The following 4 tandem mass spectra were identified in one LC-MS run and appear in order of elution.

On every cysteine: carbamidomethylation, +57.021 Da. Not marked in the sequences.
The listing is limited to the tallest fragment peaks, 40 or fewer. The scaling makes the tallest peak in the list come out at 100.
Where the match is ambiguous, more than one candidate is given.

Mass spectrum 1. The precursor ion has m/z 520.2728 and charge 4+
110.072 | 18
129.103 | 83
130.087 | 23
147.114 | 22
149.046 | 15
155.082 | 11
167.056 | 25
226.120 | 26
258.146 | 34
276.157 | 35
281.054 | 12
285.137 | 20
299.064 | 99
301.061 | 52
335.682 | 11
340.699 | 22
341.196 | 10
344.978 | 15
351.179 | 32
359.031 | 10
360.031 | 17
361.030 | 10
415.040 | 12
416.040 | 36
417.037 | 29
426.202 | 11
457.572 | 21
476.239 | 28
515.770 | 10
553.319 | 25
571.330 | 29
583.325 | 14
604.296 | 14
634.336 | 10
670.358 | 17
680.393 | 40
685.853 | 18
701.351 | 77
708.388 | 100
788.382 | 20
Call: (-17.03)-QALKFHPDKNKSPQAEEK (confidence 99%)
Formula: C92H144N26O29 | Intensity explained: 65% | Backbone bonds with an ion: 9 of 17
Annotation: 147.114 -> y1 | 276.157 -> y2 | 476.239 -> y4 | 604.296 -> y5 | 701.351 -> y6 | 351.179 -> y6^2 | 788.382 -> y7 | 515.770 -> y9^2 | 685.853 -> y12^2 | 457.572 -> y12^3 | 571.330 -> b5 | 708.388 -> b6 | 129.103 -> y1-H2O | 130.087 -> y1-NH3 | 258.146 -> y2-H2O | 553.319 -> b5-H2O | 155.082 -> a2 | 680.393 -> a6 | 226.120 -> PQ internal | 285.137 -> FH internal | 426.202 -> PQAE internal | 583.325 -> PDKNK internal | 670.358 -> PDKNKS internal | 110.072 -> Imm-H

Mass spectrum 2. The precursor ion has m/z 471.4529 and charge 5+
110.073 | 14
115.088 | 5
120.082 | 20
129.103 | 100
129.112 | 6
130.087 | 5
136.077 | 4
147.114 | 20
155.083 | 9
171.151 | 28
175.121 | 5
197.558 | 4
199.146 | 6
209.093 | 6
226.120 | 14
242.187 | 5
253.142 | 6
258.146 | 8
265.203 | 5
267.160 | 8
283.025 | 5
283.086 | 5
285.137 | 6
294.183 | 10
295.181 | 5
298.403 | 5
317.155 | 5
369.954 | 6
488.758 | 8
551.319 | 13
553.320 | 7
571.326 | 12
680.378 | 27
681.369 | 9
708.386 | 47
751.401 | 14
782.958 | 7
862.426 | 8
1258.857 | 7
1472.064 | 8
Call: (-17.03)-QALKFHPDKNKSPQAEEKFK (confidence 90%)
Formula: C107H165N29O31 | Intensity explained: 60% | Backbone bonds with an ion: 7 of 19
Annotation: 147.114 -> y1 | 294.183 -> y2 | 551.319 -> y4 | 751.401 -> y6 | 488.758 -> y8^2 | 571.326 -> b5 | 708.386 -> b6 | 129.103 -> y1-H2O | 130.087 -> y1-NH3 | 267.160 -> y4-H2O^2 | 862.426 -> y7-NH3 | 553.320 -> b5-H2O | 155.083 -> a2 | 110.073 -> Imm-H | 120.082 -> Imm-F

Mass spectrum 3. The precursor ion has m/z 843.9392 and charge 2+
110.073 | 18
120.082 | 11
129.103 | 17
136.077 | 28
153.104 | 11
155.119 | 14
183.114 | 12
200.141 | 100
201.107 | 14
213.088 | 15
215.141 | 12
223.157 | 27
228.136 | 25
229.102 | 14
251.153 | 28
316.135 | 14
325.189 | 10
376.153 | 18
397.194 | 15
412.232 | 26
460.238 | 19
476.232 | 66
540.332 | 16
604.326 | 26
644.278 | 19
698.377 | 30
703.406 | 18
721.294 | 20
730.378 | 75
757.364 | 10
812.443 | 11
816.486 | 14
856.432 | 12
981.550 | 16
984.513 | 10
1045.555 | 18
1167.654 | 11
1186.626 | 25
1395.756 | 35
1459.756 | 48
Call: NIPMSVNDIVKPGM(+15.99)R (confidence 90%)
Formula: C71H123N21O22S2 | Intensity explained: 62% | Backbone bonds with an ion: 6 of 14
Annotation: 476.232 -> y4 | 604.326 -> y5 | 816.486 -> y7 | 1045.555 -> y9 | 1459.756 -> y13 | 730.378 -> y13^2 | 228.136 -> b2 | 325.189 -> b3 | 412.232 -> y4-CH4SO | 540.332 -> y5-CH4SO | 981.550 -> y9-CH4SO | 1167.654 -> y11-CH4SO | 1395.756 -> y13-CH4SO | 698.377 -> y13-CH4SO^2 | 200.141 -> a2 | 201.107 -> PM-CO internal | 229.102 -> PM internal | 316.135 -> PMS internal | 644.278 -> PMSVND internal

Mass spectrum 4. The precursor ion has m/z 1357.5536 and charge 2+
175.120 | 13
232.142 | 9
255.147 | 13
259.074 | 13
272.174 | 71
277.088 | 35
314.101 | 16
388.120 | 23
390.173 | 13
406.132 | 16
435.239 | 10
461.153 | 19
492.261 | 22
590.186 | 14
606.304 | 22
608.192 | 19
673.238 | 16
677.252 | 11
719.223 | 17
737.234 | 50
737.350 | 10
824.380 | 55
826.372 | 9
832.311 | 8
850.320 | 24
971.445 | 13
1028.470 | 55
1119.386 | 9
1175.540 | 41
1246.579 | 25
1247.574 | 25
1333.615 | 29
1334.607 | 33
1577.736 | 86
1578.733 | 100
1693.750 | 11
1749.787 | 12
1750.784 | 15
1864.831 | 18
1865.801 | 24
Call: DSEEM(+15.99)EIDGDPFSAFGFSMNGYPR (confidence 99%)
Formula: C117H164N28O43S2 | Intensity explained: 91% | Backbone bonds with an ion: 18 of 23
Annotation: 175.120 -> y1 | 272.174 -> y2 | 435.239 -> y3 | 492.261 -> y4 | 606.304 -> y5 | 737.350 -> y6 | 824.380 -> y7 | 971.445 -> y8 | 1028.470 -> y9 | 1175.540 -> y10 | 1246.579 -> y11 | 1333.615 -> y12 | 1577.736 -> y14 | 1749.787 -> y16 | 461.153 -> b4 | 608.192 -> b5 | 737.234 -> b6 | 850.320 -> b7 | 255.147 -> y2-NH3 | 314.101 -> b3-H2O | 590.186 -> b5-H2O | 673.238 -> b6-CH4SO | 719.223 -> b6-H2O | 832.311 -> b7-H2O | 1119.386 -> b10-H2O | 277.088 -> EM(+15.99) internal | 388.120 -> EEM(+15.99)-H2O internal | 390.173 -> M(+15.99)EI internal | 406.132 -> EEM(+15.99) internal | 1247.574 -> y11 iso1 | 1334.607 -> y12 iso1 | 1578.733 -> y14 iso1 | 1750.784 -> y16 iso1

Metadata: Organism(s): Homo sapiens. Peptides were produced with trypsin as the protease. Ions fragmented via HCD.